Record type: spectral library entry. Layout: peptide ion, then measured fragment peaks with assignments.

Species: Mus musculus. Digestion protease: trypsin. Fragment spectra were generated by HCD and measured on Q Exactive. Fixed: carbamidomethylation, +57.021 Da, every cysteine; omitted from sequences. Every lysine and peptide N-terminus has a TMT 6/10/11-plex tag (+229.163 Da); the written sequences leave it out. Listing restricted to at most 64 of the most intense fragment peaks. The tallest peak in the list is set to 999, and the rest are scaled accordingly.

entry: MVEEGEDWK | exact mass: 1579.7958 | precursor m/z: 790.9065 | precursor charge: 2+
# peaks
110.072 229
136.076 273
173.150 35
175.119 82
175.157 48
176.160 62
186.153 46
188.160 82
202.082 32
220.119 33
221.103 47
229.119 31
229.167 33
230.077 105
230.170 999 (cleaved tag)
236.092 322
247.129 42
249.098 63
264.087 212
288.203 109
301.208 69
330.704 56
333.216 164 (a1)
358.230 52
361.211 383 (b1)
376.276 559 (y1)
378.130 46
385.729 50
409.206 36
423.204 40
432.249 79
432.285 47 (a2)
457.297 33
460.280 151 (b2)
475.147 43
493.157 117
523.345 419
545.331 42 (y2-17)
561.326 43 (a3)
562.356 594 (y2)
572.325 60
589.322 163 (b3)
660.404 142
677.382 76 (y3)
690.370 32 (a4)
691.435 51
708.333 47
718.364 72 (b4)
771.438 43
774.398 42
775.391 39 (b5)
803.412 57
863.445 69 (y5)
874.447 89
876.437 39 (a6)
904.430 62 (b6)
911.455 32
974.533 51
992.489 44 (y6)
1019.456 241 (b7)
1121.527 36 (y7)
1220.601 38 (y8)
1423.674 62
1424.679 83
Confidence: confident

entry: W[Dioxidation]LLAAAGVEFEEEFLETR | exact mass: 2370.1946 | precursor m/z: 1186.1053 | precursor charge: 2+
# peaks
112.087 34 (imm. R-17)
115.087 27
116.071 42
120.081 132 (imm. F)
146.060 46
158.093 74 (y1-17)
173.150 29
174.055 65
175.119 161 (y1)
176.160 34
186.153 31
188.160 51
213.087 15
229.186 43
230.170 254 (cleaved tag)
231.113 47
232.140 29
233.165 28
241.082 60 (internal-EE-18)
247.197 291
249.123 44 (internal-EF-28)
259.092 45 (internal-EE)
259.108 26 (internal-EF-18)
259.140 54 (y2-17)
276.167 372 (y2)
277.118 45 (internal-EF)
388.151 24 (internal-EFE-18)
405.210 38 (y3)
406.161 47 (internal-EFE)
408.744 14
420.244 345 (a1)
444.764 15
447.237 30
448.239 999 (b1)
472.773 45
518.294 36 (y4)
522.309 14
522.809 28
533.329 408 (a2)
560.339 40
561.323 514 (b2)
586.828 29
646.412 117 (a3)
665.361 122 (y5)
674.407 515 (b3)
745.444 371 (b4)
794.404 59 (y6)
816.482 215 (b5)
887.519 107 (b6)
923.444 55 (y7)
944.540 137 (b7)
1015.615 34 (a8)
1043.609 48 (b8)
1172.652 44 (b9)
1199.559 42 (y9)
1200.561 42 (y9 M+1)
1328.599 32 (y10)
1484.685 56 (y12)
1555.728 47 (y13)
1626.757 37 (y14)
1627.764 62 (y14 M+1)
1697.803 49 (y15)
1698.795 67 (y15 M+1)
1810.869 25
Confidence: probable

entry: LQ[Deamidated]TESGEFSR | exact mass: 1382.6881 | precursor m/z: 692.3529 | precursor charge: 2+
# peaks
102.055 86 (imm. E)
103.055 43
110.072 96
112.087 93 (imm. R-17)
115.087 64
116.071 91
120.081 391 (imm. F)
136.076 36
158.093 208 (y1-17)
173.150 57
175.119 430 (y1)
176.160 60
186.153 84
187.072 66 (internal-GE)
188.160 104
230.170 999 (cleaved tag)
235.108 55 (internal-FS)
245.125 155 (y2-17)
262.151 56 (y2)
274.104 58 (internal-ESG)
315.259 234 (a1)
317.661 37
331.218 62
343.254 265 (b1)
359.214 42
376.276 107
392.193 67 (y3-17)
403.685 179
409.220 284 (y3)
423.812 61
428.234 44
444.302 92 (a2)
463.307 53
472.297 293 (b2)
474.241 52
497.256 40
516.307 41
573.346 89 (b3)
575.018 88
575.351 37
643.849 51
659.886 43
660.388 56
670.341 46
674.392 51 (a4)
682.316 253 (y6)
683.848 54
702.387 182 (b4)
789.419 95 (b5)
846.441 148 (b6)
912.408 144 (y8)
929.498 44
947.489 118 (a7)
975.483 318 (b7)
1023.437 47 (y9-18)
1041.448 86 (y9)
1122.557 44 (b8)
1154.533 50
1209.557 74
1211.557 68
1225.571 127
1226.570 199
1228.579 158
1229.580 168
Confidence: confident